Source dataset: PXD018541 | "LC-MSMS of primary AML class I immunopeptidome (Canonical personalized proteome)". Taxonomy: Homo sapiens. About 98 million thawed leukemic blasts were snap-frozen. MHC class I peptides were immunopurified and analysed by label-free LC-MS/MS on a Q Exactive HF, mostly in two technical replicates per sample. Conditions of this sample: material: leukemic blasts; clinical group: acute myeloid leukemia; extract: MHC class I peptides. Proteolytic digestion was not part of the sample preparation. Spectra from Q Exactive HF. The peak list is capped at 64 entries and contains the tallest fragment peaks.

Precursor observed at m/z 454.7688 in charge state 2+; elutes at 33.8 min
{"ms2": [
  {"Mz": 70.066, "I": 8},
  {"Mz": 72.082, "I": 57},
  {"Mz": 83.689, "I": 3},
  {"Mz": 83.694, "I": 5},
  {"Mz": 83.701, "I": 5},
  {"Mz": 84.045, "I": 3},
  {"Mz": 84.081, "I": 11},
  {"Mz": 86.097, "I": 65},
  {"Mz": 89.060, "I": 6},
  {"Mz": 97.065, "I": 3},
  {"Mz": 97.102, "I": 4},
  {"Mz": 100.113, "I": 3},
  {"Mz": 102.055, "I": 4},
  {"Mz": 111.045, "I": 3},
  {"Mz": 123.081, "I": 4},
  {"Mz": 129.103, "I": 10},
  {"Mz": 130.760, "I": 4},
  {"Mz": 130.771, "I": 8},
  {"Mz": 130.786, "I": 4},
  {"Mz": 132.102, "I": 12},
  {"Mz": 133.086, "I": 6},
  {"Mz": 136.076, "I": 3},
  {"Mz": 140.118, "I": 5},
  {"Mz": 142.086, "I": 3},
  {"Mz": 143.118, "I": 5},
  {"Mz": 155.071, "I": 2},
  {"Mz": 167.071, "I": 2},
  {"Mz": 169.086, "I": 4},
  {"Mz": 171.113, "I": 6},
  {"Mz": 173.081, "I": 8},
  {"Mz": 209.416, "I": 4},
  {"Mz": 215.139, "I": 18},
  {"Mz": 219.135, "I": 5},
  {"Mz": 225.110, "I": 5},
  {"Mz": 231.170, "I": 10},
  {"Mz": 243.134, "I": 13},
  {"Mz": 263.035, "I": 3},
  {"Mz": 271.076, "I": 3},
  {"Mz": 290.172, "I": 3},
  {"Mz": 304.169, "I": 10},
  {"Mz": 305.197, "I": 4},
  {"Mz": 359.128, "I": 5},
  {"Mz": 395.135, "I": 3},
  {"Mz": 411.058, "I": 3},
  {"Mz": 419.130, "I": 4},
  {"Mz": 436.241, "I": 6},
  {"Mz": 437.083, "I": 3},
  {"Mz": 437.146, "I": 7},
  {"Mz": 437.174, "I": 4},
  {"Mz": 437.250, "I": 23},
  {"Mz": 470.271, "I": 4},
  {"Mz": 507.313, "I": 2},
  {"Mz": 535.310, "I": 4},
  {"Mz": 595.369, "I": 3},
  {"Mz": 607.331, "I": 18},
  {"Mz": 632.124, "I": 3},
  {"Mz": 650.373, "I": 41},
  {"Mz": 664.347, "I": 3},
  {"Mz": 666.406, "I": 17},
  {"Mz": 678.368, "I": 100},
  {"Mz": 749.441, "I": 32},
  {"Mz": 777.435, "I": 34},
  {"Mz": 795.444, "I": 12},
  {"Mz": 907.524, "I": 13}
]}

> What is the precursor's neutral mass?
Computed: 907.523 Da. Method: (m/z − 1.00728) × 2.

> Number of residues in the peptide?
8 residues long.

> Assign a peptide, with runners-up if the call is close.
LEARHAVL (99%)

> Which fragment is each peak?
y1+ at 132.102, y2+ at 231.170, y5+ at 595.369, y6+ at 666.406, y7+ at 795.444, b2+ at 243.134, b4+ at 470.271, b5+ at 607.331, b5++ at 304.169, b6+ at 678.368, b7+ at 777.435, a2+ at 215.139, a6+ at 650.373, a7+ at 749.441, int(AV-CO) at 143.118, int(AV) at 171.113, int(ARHA) at 436.241, immonium V at 72.082, immonium E-H2O at 84.045, immonium L/I at 86.097, immonium E at 102.055

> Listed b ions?
b2, b4, b5, b6 and b7.

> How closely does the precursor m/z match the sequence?
The mass error is -1.0 ppm, as the calculated m/z is 454.7693.